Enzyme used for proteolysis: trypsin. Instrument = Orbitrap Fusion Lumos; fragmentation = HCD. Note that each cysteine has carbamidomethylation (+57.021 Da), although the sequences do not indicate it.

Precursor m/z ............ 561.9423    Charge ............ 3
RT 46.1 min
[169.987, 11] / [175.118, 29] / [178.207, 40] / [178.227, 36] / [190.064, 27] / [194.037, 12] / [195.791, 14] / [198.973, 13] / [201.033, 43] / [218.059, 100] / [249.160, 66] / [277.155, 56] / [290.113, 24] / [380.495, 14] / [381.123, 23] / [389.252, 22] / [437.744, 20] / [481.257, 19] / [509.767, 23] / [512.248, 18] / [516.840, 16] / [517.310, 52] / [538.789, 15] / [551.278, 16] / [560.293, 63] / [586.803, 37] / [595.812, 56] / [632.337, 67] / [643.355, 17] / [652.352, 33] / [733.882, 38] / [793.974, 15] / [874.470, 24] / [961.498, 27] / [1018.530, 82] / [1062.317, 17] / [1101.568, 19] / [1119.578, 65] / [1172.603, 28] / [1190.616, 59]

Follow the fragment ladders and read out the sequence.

From precursor m/z 561.9423 and charge 3+, the neutral mass comes to 1682.805 Da.

The y ions, taken from the C-terminus, build up from water plus a proton (19.018):
y1 175.118: +156.100 = R
y3 389.252: +214.134 = perhaps L/I + T (order unknown)
y4 517.310: +128.058 = Q
y5 632.337: +115.027 = D
y 874.470: +242.133 = perhaps E + L/I, or K + N (order unknown)
y 961.498: +87.028 = S
y 1018.530: +57.032 = G
y 1119.578: +101.048 = T
y 1190.616: +71.038 = A
Mass difference, last y ion to MH+: 493.20 = a stretch of undetermined residues

From a start of one proton (1.007), the b ions read from the N-terminal end:
b2 218.059: +217.052 = perhaps C(+57.02) + G (order unknown)
b3 381.123: +163.064 = Y

Joining the ladders at b 381.123 and y 1190.616: 113.08 = L/I

That gives [gap 217.052]YLATGS[gap 242.133]DQ[gap 214.134]R; these steps do not settle the rest. Read L as L or I.

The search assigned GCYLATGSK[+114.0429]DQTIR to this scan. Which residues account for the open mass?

Gap 217.052 -> GC[+57.0215] (217.052)
Gap 242.133 -> K[+114.0429] (242.138)
Gap 214.134 -> TI (214.132)
Whole peptide: calculated 1682.805 Da, measured 1682.805.

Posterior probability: 99%
Marked peaks: y1 175.118; a2 190.064; b2 218.059; int(YL-CO) 249.160; int(YL) 277.155; b3 381.123; y3 389.252; y6^2+ 437.744; y7^2+ 481.257; y8^2+ 509.767; y4 517.310; y9^2+ 560.293; y10-H2O^2+ 586.803; y10^2+ 595.812; y5 632.337; y11-H2O^2+ 643.355; y11^2+ 652.352; y12^2+ 733.882; y6 874.470; y7 961.498; y8 1018.530; y9-H2O 1101.568; y9 1119.578; y10-H2O 1172.603; y10 1190.616